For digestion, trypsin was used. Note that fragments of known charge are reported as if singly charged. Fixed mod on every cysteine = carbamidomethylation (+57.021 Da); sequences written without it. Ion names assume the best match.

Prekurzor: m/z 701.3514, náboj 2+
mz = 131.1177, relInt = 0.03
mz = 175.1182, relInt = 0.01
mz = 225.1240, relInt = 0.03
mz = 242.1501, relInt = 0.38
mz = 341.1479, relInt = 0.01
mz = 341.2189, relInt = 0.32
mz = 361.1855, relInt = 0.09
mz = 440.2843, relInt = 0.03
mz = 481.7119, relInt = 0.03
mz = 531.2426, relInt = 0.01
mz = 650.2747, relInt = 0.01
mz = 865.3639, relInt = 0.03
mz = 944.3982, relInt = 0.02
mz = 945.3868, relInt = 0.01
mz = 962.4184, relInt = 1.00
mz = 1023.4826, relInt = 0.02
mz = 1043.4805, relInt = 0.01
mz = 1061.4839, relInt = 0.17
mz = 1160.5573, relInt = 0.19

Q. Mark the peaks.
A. {"y1": 175.1182, "b2-17": 225.1240, "b2": 242.1501, "b3": 341.2189, "y3": 361.1855, "b4": 440.2843, "y10^2": 481.7119, "y11^2": 531.2426, "y6": 650.2747, "y9": 865.3639, "y10-18": 944.3982, "y10-17": 945.3868, "y10": 962.4184, "y11-18": 1043.4805, "y11": 1061.4839, "y12": 1160.5573}

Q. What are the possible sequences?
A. LQVVPSGASSDGER - 0.99

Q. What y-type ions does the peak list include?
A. y1, y3, y6, y9, y10, y11 and y12.

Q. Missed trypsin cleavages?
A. None present.

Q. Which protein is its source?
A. Iroquois-class homeodomain protein IRX-5-like isoform X1 (LOC113505420, A0A7E5WTL4, Trichoplusia ni), residues 318 to 331.